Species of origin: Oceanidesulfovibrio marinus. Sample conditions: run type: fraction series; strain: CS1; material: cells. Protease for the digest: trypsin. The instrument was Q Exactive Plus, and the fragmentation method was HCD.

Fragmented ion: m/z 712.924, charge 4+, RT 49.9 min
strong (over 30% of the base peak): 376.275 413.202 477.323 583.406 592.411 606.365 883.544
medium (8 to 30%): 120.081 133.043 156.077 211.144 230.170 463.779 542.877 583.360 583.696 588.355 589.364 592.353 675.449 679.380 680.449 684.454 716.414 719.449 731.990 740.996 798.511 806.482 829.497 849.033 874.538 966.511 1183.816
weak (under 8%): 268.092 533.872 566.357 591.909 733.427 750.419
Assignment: [TMT6plex]-K[TMT6plex]LIIASVPSLDTSVC[Carbamidomethyl]SIETK[TMT6plex] (confidence 0.80) / [TMT6plex]-K[TMT6plex]LIIASVPSLDTSVC[Carbamidomethyl]SLETK[TMT6plex] (confidence 0.20)
Peak assignments for the leading candidate: {"b7++": 592.411, "y3": 606.365, "y1": 376.275, "y2": 477.323, "b7-H2O++": 583.406, "int. PSLD": 413.202, "b13-H2O++": 883.544, "b9++": 684.454, "y6": 966.511, "b6++": 542.877, "y5": 806.482, "b11++": 798.511, "y4": 719.449, "b9-H2O++": 675.449, "b7": 1183.816, "cleaved tag": 230.170, "imm(C(cam))": 133.043, "b10-H2O++": 731.990, "y3-H2O": 588.355, "b10++": 740.996, "b12++": 849.033, "b6-H2O++": 533.872}
Apparently also in the isolation window: [TMT6plex]-IASSAGIPLLSM[Oxidation]ASSEK[TMT6plex] (3+, m/z 712.74): y3 592.353, y4 679.380, b6 716.414, y5 750.419, b7 829.497